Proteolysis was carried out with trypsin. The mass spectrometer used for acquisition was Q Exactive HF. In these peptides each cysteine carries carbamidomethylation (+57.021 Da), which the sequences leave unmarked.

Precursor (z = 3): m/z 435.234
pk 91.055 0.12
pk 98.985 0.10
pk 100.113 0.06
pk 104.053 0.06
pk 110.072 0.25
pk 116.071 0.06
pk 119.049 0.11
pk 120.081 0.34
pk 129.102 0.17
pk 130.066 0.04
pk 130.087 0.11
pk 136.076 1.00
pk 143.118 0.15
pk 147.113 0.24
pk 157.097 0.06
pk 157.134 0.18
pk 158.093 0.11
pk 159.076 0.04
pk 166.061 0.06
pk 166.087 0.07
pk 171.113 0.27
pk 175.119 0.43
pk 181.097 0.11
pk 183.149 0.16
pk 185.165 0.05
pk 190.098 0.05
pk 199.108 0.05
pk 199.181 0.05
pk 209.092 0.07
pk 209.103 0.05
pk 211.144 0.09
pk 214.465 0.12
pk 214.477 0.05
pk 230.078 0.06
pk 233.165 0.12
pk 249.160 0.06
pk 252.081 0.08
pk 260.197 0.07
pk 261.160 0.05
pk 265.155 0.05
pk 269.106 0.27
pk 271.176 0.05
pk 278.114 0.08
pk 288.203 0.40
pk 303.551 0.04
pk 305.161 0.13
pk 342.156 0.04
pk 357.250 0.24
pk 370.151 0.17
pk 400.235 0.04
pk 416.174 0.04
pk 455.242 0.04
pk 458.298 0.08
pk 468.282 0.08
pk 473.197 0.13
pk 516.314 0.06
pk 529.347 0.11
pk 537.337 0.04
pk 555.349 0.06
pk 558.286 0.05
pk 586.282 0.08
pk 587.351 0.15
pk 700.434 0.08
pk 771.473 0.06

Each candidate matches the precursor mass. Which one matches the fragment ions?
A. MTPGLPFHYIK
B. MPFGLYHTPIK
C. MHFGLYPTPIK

C. The b and y ion matches total 2 for A, 4 for B and 9 for C.

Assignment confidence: secure
Peak identities: 104.053 is imm(M); 110.072 is imm(H); 120.081 is imm(F); 129.102 is y1-H2O+; 130.087 is y1-NH3+; 136.076 is imm(Y); 147.113 is y1+; 260.197 is y2+; 269.106 is b2+; 342.156 is internal-HFG; 357.250 is y3+; 416.174 is b3+; 455.242 is internal-HFGL; 458.298 is y4+; 473.197 is b4+; 537.337 is y5-H2O+; 555.349 is y5+; 558.286 is a5+; 586.282 is b5+
Probably mixed in: VAIAIDLR [z=2] - 171.113 is b2+; 175.119 is y1+; 288.203 is y2+; 516.314 is y4+; 587.351 is y5+; 700.434 is y6+; 771.473 is y7+